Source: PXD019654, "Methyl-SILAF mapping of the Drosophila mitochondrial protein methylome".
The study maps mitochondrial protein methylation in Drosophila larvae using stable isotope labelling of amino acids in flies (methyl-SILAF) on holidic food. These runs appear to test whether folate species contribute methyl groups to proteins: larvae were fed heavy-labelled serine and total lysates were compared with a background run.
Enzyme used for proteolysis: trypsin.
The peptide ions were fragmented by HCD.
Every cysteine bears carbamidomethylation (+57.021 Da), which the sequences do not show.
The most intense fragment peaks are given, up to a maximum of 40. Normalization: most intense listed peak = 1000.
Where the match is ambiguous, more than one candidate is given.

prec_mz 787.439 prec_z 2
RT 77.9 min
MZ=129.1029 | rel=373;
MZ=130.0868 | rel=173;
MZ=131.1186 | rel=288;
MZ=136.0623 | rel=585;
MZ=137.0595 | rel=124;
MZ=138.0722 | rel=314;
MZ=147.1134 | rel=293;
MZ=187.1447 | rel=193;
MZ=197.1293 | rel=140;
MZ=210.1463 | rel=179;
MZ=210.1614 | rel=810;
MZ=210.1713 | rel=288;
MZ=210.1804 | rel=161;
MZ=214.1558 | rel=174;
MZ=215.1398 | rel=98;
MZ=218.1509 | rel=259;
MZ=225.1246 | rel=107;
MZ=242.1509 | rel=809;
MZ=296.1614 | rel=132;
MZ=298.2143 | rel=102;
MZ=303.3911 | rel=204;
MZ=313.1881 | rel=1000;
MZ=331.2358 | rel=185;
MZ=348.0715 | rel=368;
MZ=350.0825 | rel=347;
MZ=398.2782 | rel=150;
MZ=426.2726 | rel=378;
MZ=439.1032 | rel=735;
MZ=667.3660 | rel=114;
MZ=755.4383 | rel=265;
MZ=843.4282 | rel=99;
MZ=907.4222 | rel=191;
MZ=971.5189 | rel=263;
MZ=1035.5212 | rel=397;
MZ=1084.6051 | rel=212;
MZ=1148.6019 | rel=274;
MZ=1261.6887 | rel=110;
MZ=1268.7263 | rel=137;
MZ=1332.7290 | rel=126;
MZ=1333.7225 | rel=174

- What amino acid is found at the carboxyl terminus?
  Residue: lysine (K).

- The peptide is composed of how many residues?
  14 residues long.

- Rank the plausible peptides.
  1. LQALIKENM(+15.99)GELAK	confident, 99%

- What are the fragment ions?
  [(313.1881, "b_3"), (242.1509, "b_2"), (1035.5212, "y_9"), (426.2726, "b_4"), (129.1029, "y_1-H2O"), (147.1134, "y_1"), (1148.6019, "y_10"), (755.4383, "p-CH4SO(2+)"), (971.5189, "y_9-CH4SO"), (218.1509, "y_2"), (1084.6051, "y_10-CH4SO"), (907.4222, "y_8"), (331.2358, "y_3"), (1333.7225, "y_12 iso1"), (214.1558, "a_2"), (130.0868, "y_1-NH3"), (398.2782, "a_4"), (1268.7263, "y_12-CH4SO"), (296.1614, "b_3-NH3"), (1332.7290, "y_12"), (1261.6887, "y_11"), (225.1246, "b_2-NH3"), (298.2143, "int. ALI"), (843.4282, "y_8-CH4SO")]